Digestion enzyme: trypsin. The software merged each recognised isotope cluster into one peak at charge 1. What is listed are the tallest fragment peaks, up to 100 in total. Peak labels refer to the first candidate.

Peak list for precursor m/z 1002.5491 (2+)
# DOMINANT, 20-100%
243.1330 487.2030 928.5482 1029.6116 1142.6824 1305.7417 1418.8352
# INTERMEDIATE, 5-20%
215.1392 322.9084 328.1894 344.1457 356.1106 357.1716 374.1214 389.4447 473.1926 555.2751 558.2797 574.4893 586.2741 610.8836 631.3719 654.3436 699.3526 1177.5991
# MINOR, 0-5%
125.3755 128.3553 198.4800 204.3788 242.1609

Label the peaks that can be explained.
631.37,y5
928.55,y8 +PTV
1029.61,y9 +T
1142.68,y10 +L
1305.74,y11 +Y
1418.84,y12 +L
243.13,b2 +LE
487.20,b4 +ED
586.27,b5 +V
699.35,b6 +L
215.14,a2
558.28,a5
328.19,DVL internal
344.15,EDV internal
356.11,EED-H2O internal
374.12,EED internal
555.28,PTVEQ internal
654.34,PTVEQV internal

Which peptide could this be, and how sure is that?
{"LEEDVLYLTPTVEQVKK": "very high"}

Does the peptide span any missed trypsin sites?
1, C-terminal to K16.